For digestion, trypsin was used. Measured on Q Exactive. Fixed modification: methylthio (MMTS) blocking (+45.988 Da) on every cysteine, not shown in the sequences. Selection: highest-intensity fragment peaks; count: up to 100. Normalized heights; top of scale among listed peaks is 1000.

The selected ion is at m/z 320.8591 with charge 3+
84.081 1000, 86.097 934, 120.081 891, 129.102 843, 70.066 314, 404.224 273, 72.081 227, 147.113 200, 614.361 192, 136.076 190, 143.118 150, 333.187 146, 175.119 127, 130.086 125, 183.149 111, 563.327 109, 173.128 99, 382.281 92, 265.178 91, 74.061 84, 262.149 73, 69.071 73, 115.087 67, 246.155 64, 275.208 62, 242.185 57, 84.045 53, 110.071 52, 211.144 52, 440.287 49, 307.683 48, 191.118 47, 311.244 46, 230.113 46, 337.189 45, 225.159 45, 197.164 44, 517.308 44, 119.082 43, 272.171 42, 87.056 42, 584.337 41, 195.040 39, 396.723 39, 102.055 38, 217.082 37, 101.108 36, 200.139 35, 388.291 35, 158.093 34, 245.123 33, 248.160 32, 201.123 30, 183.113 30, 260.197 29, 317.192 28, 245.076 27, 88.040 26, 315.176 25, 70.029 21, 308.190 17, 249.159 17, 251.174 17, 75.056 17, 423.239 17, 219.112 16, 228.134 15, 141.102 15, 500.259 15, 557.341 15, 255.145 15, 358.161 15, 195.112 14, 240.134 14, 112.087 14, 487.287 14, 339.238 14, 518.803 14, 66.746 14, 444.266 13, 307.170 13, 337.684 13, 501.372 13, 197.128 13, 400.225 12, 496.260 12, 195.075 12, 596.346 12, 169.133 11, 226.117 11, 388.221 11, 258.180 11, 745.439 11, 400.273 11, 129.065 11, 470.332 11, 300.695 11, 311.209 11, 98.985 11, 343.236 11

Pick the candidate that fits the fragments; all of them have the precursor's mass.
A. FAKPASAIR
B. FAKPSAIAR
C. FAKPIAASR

The answer is C. b and y ions matched in the spectrum: 7 for A, 7 for B and 9 for C.

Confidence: confident
Marked peaks: 175.119 (y1), 262.149 (y2), 333.187 (y3), 404.224 (y4), 517.308 (y5), 614.361 (y6), 307.683 (y6++), 219.112 (b2), 557.341 (b5), 158.093 (y1-NH3), 245.123 (y2-NH3), 315.176 (y3-H2O), 596.346 (y6-H2O), 191.118 (a2), 230.113 (int AAS), 339.238 (int KPI), 70.066 (P immonium), 84.081 (K-NH3 immonium), 86.097 (L/I immonium), 101.108 (K immonium), 112.087 (R-NH3 immonium), 120.081 (F immonium)